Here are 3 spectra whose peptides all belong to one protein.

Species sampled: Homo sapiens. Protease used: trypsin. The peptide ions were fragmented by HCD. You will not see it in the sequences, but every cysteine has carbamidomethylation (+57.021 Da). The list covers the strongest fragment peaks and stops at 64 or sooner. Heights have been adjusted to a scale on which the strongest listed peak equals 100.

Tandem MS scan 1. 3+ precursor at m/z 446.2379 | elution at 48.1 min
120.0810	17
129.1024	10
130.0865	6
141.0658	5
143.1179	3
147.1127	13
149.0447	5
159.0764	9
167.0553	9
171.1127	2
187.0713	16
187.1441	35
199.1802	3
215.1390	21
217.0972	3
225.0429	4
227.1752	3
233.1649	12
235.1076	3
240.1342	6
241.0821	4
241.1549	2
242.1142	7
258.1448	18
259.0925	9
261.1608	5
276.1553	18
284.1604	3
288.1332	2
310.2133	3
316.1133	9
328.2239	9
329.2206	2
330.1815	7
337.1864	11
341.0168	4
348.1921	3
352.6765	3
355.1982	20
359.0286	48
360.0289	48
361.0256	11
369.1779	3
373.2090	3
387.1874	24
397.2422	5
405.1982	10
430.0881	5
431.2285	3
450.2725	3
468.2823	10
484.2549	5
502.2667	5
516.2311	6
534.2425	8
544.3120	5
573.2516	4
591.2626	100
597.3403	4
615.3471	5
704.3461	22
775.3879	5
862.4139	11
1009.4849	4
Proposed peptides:
#1 TLLFSALGEEEK, probability 99%
Fragment assignments:
120.0810	17	F immonium
129.1024	10	y1-H2O
130.0865	6	y1-NH3
141.0658	5	internal SA-H2O
143.1179	3	internal LG-CO
147.1127	13	y1
149.0447	5	unassigned
159.0764	9	internal SA
167.0553	9	unassigned
171.1127	2	internal LG
187.0713	16	internal GE
187.1441	35	a2
199.1802	3	internal LL-CO
215.1390	21	b2
217.0972	3	internal FS-H2O
225.0429	4	unassigned
227.1752	3	internal LL
233.1649	12	internal LF-CO
235.1076	3	internal FS
240.1342	6	unassigned
241.0821	4	internal EE-H2O
241.1549	2	unassigned
242.1142	7	unassigned
258.1448	18	y2-H2O
259.0925	9	internal EE
261.1608	5	internal LF
276.1553	18	y2
284.1604	3	unassigned
288.1332	2	unassigned
310.2133	3	b3-H2O
316.1133	9	internal GEE
328.2239	9	b3
329.2206	2	unassigned
330.1815	7	internal LFS-H2O
337.1864	11	unassigned
341.0168	4	unassigned
348.1921	3	internal LFS
352.6765	3	y6++
355.1982	20	unassigned
359.0286	48	unassigned
360.0289	48	unassigned
361.0256	11	unassigned
369.1779	3	unassigned
373.2090	3	unassigned
387.1874	24	y3-H2O
397.2422	5	unassigned
405.1982	10	y3
430.0881	5	unassigned
431.2285	3	unassigned
450.2725	3	unassigned
468.2823	10	unassigned
484.2549	5	unassigned
502.2667	5	unassigned
516.2311	6	y4-H2O
534.2425	8	y4
544.3120	5	b5-H2O
573.2516	4	y5-H2O
591.2626	100	y5
597.3403	4	unassigned
615.3471	5	b6-H2O
704.3461	22	y6
775.3879	5	y7
862.4139	11	y8
1009.4849	4	y9

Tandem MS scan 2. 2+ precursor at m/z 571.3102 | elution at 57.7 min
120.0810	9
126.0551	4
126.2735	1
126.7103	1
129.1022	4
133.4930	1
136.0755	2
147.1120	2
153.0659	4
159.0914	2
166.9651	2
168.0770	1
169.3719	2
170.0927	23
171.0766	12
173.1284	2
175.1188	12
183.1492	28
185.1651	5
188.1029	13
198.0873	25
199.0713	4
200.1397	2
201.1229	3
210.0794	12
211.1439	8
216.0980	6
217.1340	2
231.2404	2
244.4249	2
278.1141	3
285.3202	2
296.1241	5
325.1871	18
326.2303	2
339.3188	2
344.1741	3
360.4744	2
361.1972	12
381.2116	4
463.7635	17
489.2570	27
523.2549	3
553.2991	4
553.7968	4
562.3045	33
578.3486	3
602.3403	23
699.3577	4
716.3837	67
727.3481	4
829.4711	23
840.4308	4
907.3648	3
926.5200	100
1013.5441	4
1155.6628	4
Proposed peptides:
#1 QSPINIQWR, probability 99%
Fragment assignments:
120.0810	9	unassigned
126.0551	4	unassigned
126.2735	1	unassigned
126.7103	1	unassigned
129.1022	4	unassigned
133.4930	1	unassigned
136.0755	2	unassigned
147.1120	2	unassigned
153.0659	4	unassigned
159.0914	2	W immonium
166.9651	2	unassigned
168.0770	1	unassigned
169.3719	2	unassigned
170.0927	23	unassigned
171.0766	12	unassigned
173.1284	2	unassigned
175.1188	12	y1
183.1492	28	internal PI-CO
185.1651	5	unassigned
188.1029	13	a2
198.0873	25	b2-H2O
199.0713	4	b2-NH3
200.1397	2	unassigned
201.1229	3	unassigned
210.0794	12	unassigned
211.1439	8	internal PI
216.0980	6	b2
217.1340	2	unassigned
231.2404	2	unassigned
244.4249	2	unassigned
278.1141	3	unassigned
285.3202	2	unassigned
296.1241	5	b3-NH3
325.1871	18	internal PIN
326.2303	2	unassigned
339.3188	2	unassigned
344.1741	3	y2-NH3
360.4744	2	unassigned
361.1972	12	y2
381.2116	4	unassigned
463.7635	17	y7++
489.2570	27	y3
523.2549	3	b5-NH3
553.2991	4	unassigned
553.7968	4	unassigned
562.3045	33	precursor-H2O++
578.3486	3	unassigned
602.3403	23	y4
699.3577	4	y5-NH3
716.3837	67	y5
727.3481	4	unassigned
829.4711	23	y6
840.4308	4	unassigned
907.3648	3	unassigned
926.5200	100	y7
1013.5441	4	y8
1155.6628	4	unassigned

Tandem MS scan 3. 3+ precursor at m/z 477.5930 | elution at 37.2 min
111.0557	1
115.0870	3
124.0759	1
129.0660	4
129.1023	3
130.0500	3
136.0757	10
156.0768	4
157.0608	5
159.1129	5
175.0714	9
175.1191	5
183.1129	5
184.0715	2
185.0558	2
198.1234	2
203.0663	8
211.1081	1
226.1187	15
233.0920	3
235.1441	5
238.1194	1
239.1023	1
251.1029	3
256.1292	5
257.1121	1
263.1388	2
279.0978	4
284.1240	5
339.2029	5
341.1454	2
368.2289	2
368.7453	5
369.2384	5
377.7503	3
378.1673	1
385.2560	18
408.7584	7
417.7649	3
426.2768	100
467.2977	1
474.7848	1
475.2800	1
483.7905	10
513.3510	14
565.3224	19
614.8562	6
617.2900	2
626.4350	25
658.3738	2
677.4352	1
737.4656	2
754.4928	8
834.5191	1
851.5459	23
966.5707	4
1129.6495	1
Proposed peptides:
#1 DSVYDPQLKPLR, probability 99%
Fragment assignments:
111.0557	1	unassigned
115.0870	3	unassigned
124.0759	1	unassigned
129.0660	4	unassigned
129.1023	3	unassigned
130.0500	3	unassigned
136.0757	10	Y immonium
156.0768	4	unassigned
157.0608	5	unassigned
159.1129	5	unassigned
175.0714	9	a2
175.1191	5	y1
183.1129	5	unassigned
184.0715	2	unassigned
185.0558	2	b2-H2O
198.1234	2	internal PQ-CO
203.0663	8	b2
211.1081	1	unassigned
226.1187	15	internal PQ
233.0920	3	unassigned
235.1441	5	internal VY-CO
238.1194	1	unassigned
239.1023	1	unassigned
251.1029	3	internal YD-CO
256.1292	5	unassigned
257.1121	1	unassigned
263.1388	2	internal VY
279.0978	4	internal YD
284.1240	5	b3-H2O
339.2029	5	internal PQL
341.1454	2	internal DPQ
368.2289	2	y3-NH3
368.7453	5	unassigned
369.2384	5	y6-NH3++
377.7503	3	y6++
378.1673	1	internal VYD
385.2560	18	y3
408.7584	7	unassigned
417.7649	3	y7-NH3++
426.2768	100	y7++
467.2977	1	internal PQLK
474.7848	1	y8-H2O++
475.2800	1	y8-NH3++
483.7905	10	y8++
513.3510	14	y4
565.3224	19	y9++
614.8562	6	y10++
617.2900	2	unassigned
626.4350	25	y5
658.3738	2	y11++
677.4352	1	internal PQLKPL
737.4656	2	y6-NH3
754.4928	8	y6
834.5191	1	y7-NH3
851.5459	23	y7
966.5707	4	y8
1129.6495	1	unassigned

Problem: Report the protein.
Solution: Carbonic anhydrase 5A, mitochondrial (CA5A, P35218).

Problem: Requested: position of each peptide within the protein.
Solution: QSPINIQWR (64-72), DSVYDPQLKPLR (73-84), TLLFSALGEEEK (264-275).

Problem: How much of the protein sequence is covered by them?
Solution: 33 of 305 residues covered (11%).